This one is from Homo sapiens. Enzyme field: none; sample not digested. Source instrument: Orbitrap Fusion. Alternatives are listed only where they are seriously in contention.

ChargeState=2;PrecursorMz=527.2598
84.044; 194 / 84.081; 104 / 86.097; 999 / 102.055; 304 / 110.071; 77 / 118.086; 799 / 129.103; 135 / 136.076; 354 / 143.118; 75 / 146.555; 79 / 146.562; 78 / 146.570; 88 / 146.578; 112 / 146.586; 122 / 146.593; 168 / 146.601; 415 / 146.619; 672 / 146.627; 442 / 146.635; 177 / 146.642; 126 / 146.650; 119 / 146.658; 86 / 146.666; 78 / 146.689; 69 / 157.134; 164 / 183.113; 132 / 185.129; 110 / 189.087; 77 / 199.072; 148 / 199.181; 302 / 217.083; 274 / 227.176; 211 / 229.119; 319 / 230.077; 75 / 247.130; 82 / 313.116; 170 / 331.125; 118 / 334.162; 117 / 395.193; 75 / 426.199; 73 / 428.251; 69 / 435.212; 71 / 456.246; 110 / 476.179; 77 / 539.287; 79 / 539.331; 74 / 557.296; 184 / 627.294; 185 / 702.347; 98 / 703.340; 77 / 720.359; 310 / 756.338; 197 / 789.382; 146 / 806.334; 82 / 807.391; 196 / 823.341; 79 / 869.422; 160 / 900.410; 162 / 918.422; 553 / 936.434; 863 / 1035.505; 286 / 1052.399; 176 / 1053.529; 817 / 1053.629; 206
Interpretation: IINDTYSEV (0.99)
Modified residues: none | Calculated mass: 1052.5026 Da | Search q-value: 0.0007 | Neutral mass: 1052.505 Da | Order not shown by the fragments: N3-D4
Identified fragments:
84.044; 194 = imm E-H2O / 84.081; 104 = ? / 86.097; 999 = imm L/I / 102.055; 304 = imm E / 110.071; 77 = ? / 118.086; 799 = y1 / 129.103; 135 = ? / 136.076; 354 = imm Y / 143.118; 75 = ? / 146.555; 79 = ? / 146.562; 78 = ? / 146.570; 88 = ? / 146.578; 112 = ? / 146.586; 122 = ? / 146.593; 168 = ? / 146.601; 415 = ? / 146.619; 672 = ? / 146.627; 442 = ? / 146.635; 177 = ? / 146.642; 126 = ? / 146.650; 119 = ? / 146.658; 86 = ? / 146.666; 78 = ? / 146.689; 69 = ? / 157.134; 164 = ? / 183.113; 132 = ? / 185.129; 110 = ? / 189.087; 77 = internal DT-CO / 199.072; 148 = internal DT-H2O / 199.181; 302 = a2 / 217.083; 274 = internal DT / 227.176; 211 = b2 / 229.119; 319 = y2-H2O / 230.077; 75 = internal ND / 247.130; 82 = y2 / 313.116; 170 = internal NDT-H2O / 331.125; 118 = internal NDT / 334.162; 117 = y3 / 395.193; 75 = ? / 426.199; 73 = ? / 428.251; 69 = a4 / 435.212; 71 = ? / 456.246; 110 = b4 / 476.179; 77 = ? / 539.287; 79 = b5-H2O / 539.331; 74 = ? / 557.296; 184 = b5 / 627.294; 185 = ? / 702.347; 98 = b6-H2O / 703.340; 77 = ? / 720.359; 310 = b6 / 756.338; 197 = ? / 789.382; 146 = b7-H2O / 806.334; 82 = ? / 807.391; 196 = b7 / 823.341; 79 = ? / 869.422; 160 = ? / 900.410; 162 = ? / 918.422; 553 = b8-H2O / 936.434; 863 = b8 / 1035.505; 286 = ? / 1052.399; 176 = ? / 1053.529; 817 = ? / 1053.629; 206 = ?